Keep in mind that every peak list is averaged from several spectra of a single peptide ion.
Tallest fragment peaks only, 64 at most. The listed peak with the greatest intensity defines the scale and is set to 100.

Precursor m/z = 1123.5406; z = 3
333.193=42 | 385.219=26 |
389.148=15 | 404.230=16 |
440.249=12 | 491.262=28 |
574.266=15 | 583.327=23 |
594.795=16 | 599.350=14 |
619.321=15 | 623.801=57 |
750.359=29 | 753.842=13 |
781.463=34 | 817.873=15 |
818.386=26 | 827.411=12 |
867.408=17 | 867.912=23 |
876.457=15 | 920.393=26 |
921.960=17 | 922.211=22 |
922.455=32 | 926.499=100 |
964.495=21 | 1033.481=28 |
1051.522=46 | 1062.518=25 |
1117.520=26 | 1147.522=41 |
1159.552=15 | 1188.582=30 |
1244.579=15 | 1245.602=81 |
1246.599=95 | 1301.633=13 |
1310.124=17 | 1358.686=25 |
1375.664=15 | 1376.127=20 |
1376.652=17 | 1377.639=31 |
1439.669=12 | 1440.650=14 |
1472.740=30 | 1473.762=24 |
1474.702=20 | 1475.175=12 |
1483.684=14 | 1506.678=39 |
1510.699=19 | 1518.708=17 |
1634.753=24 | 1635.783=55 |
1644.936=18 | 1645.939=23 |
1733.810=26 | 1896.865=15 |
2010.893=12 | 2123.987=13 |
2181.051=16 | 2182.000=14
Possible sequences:
1) RLDTLC[Carbamidomethyl]ELNVM[Oxidation]EQVYNLGH[Oxidation]STIMQSAWK [very likely]
Intensity explained: 28% | Bond coverage: 9 of 27 | Source protein: Carbonic anhydrase 2 (can, P61517) | Location: 142-169 | Species: Escherichia coli
Ion assignments: y2 (333.193), b3 (385.219), y3 (404.230), y4 (491.262), b5 (599.350), y5 (619.321), y6 (750.359), y15-NH3 2+ (867.408), y15-NH3 2+ 13C (867.912), y8 (964.495), y9 (1051.522), b19 2+ (1159.552), y11-NH3 (1244.579), b22-NH3 2+ (1301.633), b22 2+ (1310.124), b23 2+ (1375.664), b24 2+ (1439.669), b25-NH3 2+ (1474.702), y25-H2O 2+ (1483.684), b26 2+ (1518.708), y14-NH3 (1634.753), y15-NH3 (1733.810)

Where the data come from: The sample derives from Escherichia coli. Which fragmentation method? HCD.